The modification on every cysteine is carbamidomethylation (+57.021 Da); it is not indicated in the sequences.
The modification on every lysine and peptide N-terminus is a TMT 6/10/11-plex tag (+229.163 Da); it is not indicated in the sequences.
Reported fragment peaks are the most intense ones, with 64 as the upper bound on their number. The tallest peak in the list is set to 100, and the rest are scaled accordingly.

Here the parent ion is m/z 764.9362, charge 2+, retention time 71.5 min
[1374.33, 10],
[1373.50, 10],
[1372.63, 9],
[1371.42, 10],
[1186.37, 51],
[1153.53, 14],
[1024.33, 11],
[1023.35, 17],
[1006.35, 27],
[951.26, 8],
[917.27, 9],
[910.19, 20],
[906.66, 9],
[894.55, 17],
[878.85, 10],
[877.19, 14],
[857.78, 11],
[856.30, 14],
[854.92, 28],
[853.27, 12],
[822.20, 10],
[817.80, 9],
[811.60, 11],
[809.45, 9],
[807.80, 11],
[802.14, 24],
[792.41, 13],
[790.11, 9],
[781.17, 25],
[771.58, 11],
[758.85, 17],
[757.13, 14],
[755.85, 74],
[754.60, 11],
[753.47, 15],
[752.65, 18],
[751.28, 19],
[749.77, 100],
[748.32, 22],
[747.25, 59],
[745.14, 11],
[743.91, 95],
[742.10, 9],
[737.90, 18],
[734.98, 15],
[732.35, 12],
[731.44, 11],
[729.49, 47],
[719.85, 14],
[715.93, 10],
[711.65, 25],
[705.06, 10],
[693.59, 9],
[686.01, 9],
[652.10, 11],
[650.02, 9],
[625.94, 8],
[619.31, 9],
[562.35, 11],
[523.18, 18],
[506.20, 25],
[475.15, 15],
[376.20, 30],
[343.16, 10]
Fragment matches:
376.20	y1
523.18	y2
652.10	y3
781.17	y4
910.19	y5
1023.35	y6
1186.37	y7
343.16	b1
506.20	b2
619.31	b3
877.19	b5
1006.35	b6
1153.53	b7
755.85	precursor-18^2+
1024.33	y6 M+1
Candidate: IYLEEEFK [very strong]
Modified residues: only the fixed ones | Theoretical neutral mass: 1527.8590 Da | Precursor mass error: -0.8 ppm | Explained intensity: 29% | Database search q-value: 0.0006 | From protein: Pyridine nucleotide-disulfide oxidoreductase domain-containing protein 1 (Pyroxd1, Q3TMV7) | Observed mass: 1527.858 Da

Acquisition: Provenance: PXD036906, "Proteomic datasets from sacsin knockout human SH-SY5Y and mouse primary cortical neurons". Material from Mus musculus was analysed. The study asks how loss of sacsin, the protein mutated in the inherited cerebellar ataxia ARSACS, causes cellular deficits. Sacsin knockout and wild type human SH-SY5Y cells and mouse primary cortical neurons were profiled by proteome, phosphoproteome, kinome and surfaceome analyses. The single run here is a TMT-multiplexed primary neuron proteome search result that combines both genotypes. Proteins were proteolysed with trypsin. Fragmentation: CID. Expect fragment mass errors of up to 0.5 m/z.